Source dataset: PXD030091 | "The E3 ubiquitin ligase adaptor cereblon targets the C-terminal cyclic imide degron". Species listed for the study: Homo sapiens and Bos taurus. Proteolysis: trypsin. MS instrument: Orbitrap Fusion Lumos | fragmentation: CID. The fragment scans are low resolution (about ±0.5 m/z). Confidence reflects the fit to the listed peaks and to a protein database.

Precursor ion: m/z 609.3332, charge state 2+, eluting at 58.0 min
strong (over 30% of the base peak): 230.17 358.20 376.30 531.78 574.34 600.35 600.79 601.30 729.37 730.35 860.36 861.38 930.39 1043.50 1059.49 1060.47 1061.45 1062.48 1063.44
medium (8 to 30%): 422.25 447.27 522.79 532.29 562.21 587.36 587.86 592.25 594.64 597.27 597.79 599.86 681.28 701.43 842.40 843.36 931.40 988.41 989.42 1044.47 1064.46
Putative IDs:
* [TMT6plex]-QGWQNSIR, probability 99%
Calculated mass: 1216.6516 Da | Precursor error: +0.2 ppm | Order not fixed by the main ion series: G2-Q4
Peaks accounted for: b1 = 358.20; precursor-18(2+) = 600.35; b4 = 729.37; y7-18 = 842.40; b5 = 843.36; y7 = 860.36; y7 isotope = 861.38; b6 = 930.39; b6 isotope = 931.40; b7 = 1043.50; b7 isotope = 1044.47